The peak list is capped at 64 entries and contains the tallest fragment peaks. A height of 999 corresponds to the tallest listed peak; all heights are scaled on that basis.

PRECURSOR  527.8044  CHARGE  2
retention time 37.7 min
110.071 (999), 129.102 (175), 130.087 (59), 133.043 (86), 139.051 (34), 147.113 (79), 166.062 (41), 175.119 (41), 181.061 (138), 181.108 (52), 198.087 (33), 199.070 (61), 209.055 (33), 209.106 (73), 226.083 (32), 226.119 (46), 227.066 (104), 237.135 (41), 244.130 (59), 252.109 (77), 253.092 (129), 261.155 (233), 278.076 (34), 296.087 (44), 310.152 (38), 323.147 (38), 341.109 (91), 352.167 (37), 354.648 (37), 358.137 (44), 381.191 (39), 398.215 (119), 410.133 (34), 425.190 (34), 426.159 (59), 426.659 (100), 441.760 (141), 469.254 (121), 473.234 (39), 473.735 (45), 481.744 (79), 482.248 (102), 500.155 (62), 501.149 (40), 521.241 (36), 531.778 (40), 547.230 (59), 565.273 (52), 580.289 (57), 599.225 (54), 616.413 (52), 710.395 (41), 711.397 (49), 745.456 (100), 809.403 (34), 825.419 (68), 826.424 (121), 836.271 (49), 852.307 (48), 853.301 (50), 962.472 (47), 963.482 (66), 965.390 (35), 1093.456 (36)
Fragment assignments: 175.119 (y1 +R); 616.413 (y5); 745.456 (y6 +E); 441.760 (y7^2 +H); 310.152 (b3 +TAH); 110.071 (Imm-H)
Putative IDs:
1) TAHEISLKR - 95%
Molecular formula: C45H79N15O14
Theoretical neutral mass: 1053.5931 Da
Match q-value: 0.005
Residues the ladder does not order: T1-A2, I5-K8

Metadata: The protease used was trypsin. Fragmented by HCD.